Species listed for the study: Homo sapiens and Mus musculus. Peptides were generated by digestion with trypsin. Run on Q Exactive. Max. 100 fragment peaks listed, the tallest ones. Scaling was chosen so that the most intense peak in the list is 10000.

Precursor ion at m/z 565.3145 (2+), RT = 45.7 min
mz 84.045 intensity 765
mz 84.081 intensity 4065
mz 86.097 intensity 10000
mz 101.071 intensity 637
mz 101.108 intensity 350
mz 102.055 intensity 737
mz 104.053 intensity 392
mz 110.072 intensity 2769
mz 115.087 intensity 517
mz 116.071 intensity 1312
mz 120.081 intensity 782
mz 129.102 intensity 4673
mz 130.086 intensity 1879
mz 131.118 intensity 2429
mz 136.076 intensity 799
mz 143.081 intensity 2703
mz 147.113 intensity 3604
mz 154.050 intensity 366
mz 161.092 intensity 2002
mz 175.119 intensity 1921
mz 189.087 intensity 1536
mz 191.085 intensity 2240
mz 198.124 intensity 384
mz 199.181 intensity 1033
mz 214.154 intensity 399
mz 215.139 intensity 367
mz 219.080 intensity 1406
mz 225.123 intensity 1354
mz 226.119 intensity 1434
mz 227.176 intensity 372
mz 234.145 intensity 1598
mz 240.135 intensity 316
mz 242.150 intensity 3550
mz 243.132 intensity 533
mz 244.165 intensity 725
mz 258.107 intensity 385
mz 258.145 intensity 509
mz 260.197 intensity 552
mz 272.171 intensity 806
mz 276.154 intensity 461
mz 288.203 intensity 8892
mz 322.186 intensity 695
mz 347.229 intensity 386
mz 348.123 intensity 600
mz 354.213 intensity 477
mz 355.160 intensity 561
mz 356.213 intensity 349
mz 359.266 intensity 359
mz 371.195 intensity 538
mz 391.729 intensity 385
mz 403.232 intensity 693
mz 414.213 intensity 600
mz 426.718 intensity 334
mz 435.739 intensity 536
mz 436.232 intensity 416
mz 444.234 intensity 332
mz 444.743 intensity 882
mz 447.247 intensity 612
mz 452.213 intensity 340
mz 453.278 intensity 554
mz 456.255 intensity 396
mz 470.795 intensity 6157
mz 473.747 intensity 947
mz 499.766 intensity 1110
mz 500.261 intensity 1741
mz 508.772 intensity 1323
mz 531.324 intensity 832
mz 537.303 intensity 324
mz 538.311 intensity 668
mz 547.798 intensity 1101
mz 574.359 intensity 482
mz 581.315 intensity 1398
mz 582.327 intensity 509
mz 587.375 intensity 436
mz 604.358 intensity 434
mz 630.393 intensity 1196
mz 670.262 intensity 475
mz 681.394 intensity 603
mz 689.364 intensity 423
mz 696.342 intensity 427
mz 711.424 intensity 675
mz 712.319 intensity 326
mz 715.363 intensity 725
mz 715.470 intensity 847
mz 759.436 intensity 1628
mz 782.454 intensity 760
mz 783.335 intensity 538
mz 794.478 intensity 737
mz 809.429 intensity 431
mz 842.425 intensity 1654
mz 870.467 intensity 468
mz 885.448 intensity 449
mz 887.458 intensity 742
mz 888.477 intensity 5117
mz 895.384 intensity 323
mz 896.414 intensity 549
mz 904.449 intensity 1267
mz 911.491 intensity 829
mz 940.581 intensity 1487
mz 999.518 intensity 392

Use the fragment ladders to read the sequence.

Charge 2+ and m/z 565.3145 put the neutral mass of the precursor at 1128.614 Da.

The y series is read from the C-terminus and starts from water plus a proton (19.018):
y1 175.119: +156.101 = R
y2 288.203: +113.084 = L/I
y3 403.232: +115.029 = D
y4 531.324: +128.092 = K
y5 630.393: +99.069 = V
y6 759.436: +129.043 = E
y7 888.477: +129.041 = E
Remaining mass between the last y ion and MH+: 241.14 = a gap that may be L/I + Q (this step gives no order)

Take a proton (1.007) as the start and read the b series from the N-terminus:
b2 242.150: +241.143 = a gap that may be L/I + Q (this step gives no order)
b3 371.195: +129.045 = E
b(n) 842.425: +471.230 = a gap, not read here
From: last b ion; to: whole peptide (MH+ - H2O); difference: 269.19 = a gap that may be L/I + R (this step gives no order)

What the steps support is [gap 241.143]EEVKDLR; they leave the rest open. Read L as L or I.

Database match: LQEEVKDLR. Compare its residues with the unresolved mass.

- LQ: calculated 241.143, observed 241.143
Peptide mass: 1128.614 Da (calculated).

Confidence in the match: firm, 99%
Peaks accounted for: 84.045 -> immonium E-H2O, 84.081 -> immonium K-NH3, 86.097 -> immonium L/I, 101.071 -> immonium Q, 101.108 -> immonium K, 102.055 -> immonium E, 175.119 -> y1, 214.154 -> a2, 225.123 -> b2-NH3, 242.150 -> b2, 288.203 -> y2, 371.195 -> b3, 403.232 -> y3, 435.739 -> y7-H2O^2, 436.232 -> y7-NH3^2, 444.743 -> y7^2, 499.766 -> y8-H2O^2, 500.261 -> y8-NH3^2, 508.772 -> y8^2, 531.324 -> y4, 630.393 -> y5, 759.436 -> y6, 842.425 -> b7, 870.467 -> y7-H2O, 888.477 -> y7, 999.518 -> y8-NH3